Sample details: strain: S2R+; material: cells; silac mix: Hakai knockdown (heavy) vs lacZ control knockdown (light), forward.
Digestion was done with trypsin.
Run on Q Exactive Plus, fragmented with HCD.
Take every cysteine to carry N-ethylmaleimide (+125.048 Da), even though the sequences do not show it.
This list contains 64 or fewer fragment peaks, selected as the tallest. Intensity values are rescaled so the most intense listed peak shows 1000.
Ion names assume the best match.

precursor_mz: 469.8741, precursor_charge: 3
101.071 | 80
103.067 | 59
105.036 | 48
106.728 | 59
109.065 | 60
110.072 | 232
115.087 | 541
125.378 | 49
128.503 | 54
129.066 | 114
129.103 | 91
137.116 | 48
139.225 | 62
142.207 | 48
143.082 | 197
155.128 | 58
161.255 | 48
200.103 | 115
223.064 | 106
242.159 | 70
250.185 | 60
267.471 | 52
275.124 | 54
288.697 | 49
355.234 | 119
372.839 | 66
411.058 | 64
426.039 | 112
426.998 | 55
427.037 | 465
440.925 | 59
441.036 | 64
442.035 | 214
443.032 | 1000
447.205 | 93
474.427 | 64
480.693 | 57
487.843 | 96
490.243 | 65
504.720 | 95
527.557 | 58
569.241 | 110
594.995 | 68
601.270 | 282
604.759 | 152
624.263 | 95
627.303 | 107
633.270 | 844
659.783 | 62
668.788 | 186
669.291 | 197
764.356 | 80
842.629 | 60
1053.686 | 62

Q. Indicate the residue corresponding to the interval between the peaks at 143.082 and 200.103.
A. The distance between the peaks is 57.021, which fits the residue mass of glycine (G), 57.021.

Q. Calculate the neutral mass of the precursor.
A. Neutral mass: 1406.600 Da; formula: (m/z − 1.00728) × 3.

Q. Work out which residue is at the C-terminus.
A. K, lysine.

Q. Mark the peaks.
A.
155.128 → y1 +K(+8)
242.159 → y2 +S
490.243 → y4 +TM(ox)
627.303 → y5 +H
764.356 → y6 +H
447.205 → y7 2+ +E
504.720 → y8 2+ +D
569.241 → y9 2+ +E
604.759 → y10 2+ +A
633.270 → y11 2+ +G
668.788 → y12 2+ +A
143.082 → b2 +AA
200.103 → b3 +G
137.116 → y1-H2O
601.270 → y11-CH4SO 2+
624.263 → y11-H2O 2+
659.783 → y12-H2O 2+
115.087 → a2
101.071 → int AG-CO
129.066 → int AG
275.124 → int HH
110.072 → imm. H
669.291 → y12 2+ iso1

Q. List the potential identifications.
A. AAGAEDEHHTM(ox)SK(+8) (confident, 99%)

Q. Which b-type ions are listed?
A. b2 and b3.

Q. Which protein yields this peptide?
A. G2/mitotic-specific cyclin-B (CycB, P20439), residues 401 to 413 (shared; other genes: 1).